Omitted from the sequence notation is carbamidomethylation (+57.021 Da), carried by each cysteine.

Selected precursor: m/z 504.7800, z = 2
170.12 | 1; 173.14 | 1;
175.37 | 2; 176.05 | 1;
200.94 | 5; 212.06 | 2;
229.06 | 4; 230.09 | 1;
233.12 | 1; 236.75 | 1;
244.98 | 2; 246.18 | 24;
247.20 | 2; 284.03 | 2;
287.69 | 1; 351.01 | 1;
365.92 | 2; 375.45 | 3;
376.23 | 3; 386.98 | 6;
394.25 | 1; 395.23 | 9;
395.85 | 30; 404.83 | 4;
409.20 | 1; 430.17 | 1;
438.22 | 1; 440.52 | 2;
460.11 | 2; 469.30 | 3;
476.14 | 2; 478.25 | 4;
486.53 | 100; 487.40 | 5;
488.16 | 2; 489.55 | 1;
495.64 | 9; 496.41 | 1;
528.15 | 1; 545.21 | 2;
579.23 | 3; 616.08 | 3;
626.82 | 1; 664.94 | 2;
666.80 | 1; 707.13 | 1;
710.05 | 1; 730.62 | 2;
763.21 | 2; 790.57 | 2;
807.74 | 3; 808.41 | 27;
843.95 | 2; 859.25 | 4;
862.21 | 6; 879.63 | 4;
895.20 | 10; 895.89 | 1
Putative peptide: ISTQWFVK [confident]
Modified residues: none; Molecular formula: C49H73N11O12; Mass error: +1.4 ppm; Intensity explained: 39%; Bonds covered: 6 of 7; Source protein: Valine--tRNA ligase (valS, A0A2T5IR62); Protein's organism: Trichococcus patagoniensis; Measured neutral mass: 1007.545 Da; Order not fixed by the main ion series: T3-Q4
Marked peaks:
- 246.18: y2
- 579.23: y4
- 808.41: y6
- 404.83: y6²⁺
- 895.20: y7
- 200.94: b2
- 616.08: b5
- 763.21: b6
- 862.21: b7
- 229.06: y2-NH3
- 395.85: y6-H2O²⁺
- 495.64: prec-H2O²⁺

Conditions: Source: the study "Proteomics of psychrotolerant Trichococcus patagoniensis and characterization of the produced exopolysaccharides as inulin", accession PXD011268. Origin (species): Trichococcus patagoniensis. Protease: trypsin. The instrument was LTQ Orbitrap, and the fragmentation method was CID. Fragment tolerance: 0.5 m/z.